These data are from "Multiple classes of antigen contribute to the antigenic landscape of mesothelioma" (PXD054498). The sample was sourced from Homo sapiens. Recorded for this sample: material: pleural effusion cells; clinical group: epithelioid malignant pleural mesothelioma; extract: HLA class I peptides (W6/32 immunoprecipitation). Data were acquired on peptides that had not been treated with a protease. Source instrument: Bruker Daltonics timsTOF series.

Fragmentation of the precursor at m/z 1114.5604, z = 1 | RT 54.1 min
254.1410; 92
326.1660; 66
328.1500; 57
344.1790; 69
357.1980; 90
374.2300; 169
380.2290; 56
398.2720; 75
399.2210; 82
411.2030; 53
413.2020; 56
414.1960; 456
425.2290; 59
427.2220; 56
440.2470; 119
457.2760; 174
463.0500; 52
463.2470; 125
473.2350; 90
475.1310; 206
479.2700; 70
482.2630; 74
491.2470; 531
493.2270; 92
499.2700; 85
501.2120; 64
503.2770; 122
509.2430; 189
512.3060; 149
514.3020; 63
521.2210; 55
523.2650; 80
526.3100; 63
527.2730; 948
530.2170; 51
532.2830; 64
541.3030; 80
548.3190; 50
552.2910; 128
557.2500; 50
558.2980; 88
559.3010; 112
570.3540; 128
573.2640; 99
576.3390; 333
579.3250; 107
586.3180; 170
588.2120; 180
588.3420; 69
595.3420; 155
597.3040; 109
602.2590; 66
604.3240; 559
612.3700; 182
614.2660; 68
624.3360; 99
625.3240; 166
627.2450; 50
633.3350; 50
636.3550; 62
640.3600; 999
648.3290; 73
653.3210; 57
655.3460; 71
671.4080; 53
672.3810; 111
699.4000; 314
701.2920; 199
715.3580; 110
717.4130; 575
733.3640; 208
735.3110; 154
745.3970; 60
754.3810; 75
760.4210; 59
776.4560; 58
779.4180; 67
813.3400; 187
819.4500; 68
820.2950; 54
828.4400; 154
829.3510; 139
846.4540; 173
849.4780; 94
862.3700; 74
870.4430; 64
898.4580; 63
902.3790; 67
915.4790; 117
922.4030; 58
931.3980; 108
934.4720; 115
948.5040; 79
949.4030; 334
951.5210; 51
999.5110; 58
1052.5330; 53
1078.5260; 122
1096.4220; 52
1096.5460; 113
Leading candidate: ETIFLLESY
Confidence: 95%
Precursor error: -5.6 ppm
Intensity explained: 26%
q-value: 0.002
Source protein: DNA-directed RNA polymerase III subunit RPC3 (POLR3C, Q9BUI4)
Location: 518-526
Labelled peaks: 717.4130 b6, 604.3240 b5, 491.2470 b4, 576.3390 a5, 699.4000 b6-H2O, 846.4540 b7, 586.3180 b5-H2O, 828.4400 b7-H2O, 463.2470 a4, 503.2770 int. FLLE, 915.4790 b8-H2O, 1096.5460 precursor-H2O, 493.2270 y4-H2O, 473.2350 b4-H2O, 344.1790 b3